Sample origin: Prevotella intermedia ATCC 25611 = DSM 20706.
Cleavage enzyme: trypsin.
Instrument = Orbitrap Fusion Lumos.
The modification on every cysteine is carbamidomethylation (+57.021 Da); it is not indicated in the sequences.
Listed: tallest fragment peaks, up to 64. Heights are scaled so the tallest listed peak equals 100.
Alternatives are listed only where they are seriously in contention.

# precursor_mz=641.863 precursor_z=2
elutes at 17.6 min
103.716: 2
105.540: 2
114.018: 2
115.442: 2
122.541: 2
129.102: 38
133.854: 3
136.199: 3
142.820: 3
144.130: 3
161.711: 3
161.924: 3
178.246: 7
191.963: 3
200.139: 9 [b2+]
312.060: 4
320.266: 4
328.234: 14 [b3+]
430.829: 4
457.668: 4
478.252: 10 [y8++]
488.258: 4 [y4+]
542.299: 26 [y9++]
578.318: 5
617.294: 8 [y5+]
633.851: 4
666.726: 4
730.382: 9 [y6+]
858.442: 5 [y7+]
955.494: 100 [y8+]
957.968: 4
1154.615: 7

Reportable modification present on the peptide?
No.

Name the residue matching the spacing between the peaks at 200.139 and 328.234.
A gap of 128.095 fits lysine (K), residue mass 128.095.

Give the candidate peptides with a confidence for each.
KAKPQIEANQR - 99%

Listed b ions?
b2 and b3.

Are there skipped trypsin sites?
Total missed: 1 (after K1).

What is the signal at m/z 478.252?
The annotation at m/z 478.252 is y8++, which stands for the last 8 residues (PQIEANQR), charge 2+.